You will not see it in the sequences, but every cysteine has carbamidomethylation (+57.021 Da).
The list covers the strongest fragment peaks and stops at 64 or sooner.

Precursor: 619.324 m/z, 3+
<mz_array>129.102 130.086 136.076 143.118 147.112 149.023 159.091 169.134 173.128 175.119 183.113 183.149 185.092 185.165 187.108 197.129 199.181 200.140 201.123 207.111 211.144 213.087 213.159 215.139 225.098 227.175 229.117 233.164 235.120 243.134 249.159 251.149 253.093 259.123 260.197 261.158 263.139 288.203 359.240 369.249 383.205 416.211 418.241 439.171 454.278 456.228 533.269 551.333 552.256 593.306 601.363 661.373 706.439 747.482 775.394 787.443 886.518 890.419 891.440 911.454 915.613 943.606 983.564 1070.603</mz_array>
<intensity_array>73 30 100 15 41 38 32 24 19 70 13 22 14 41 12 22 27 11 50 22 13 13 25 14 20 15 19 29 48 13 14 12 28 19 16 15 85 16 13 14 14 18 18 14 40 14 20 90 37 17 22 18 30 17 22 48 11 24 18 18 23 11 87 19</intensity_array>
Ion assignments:
  175.119 y1+
  288.203 y2+
  359.240 y3+
  601.363 y5+
  787.443 y6+
  886.518 y7+
  983.564 y8+
  1070.603 y9+
  253.093 b2+
  439.171 b3+
  552.256 b4+
  225.098 a2+
  383.205 int. PVW
  159.091 immonium W
Match: HDWLPHSPVWLEALR, very high, 99%
Matched intensity: 24%
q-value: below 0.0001
Taxon: Schistosoma mansoni
Neutral mass: 1854.950 Da
Order not shown by the fragments: H1-D2, P5-H6, L11-E12

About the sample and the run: Taxonomy: Schistosoma mansoni. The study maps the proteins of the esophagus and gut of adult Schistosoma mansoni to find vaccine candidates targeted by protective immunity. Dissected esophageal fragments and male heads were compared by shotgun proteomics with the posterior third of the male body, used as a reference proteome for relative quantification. Sample details: material: male head; time: adult, 45 days after mouse infection; sex: male. Enzymatic digestion was performed using trypsin.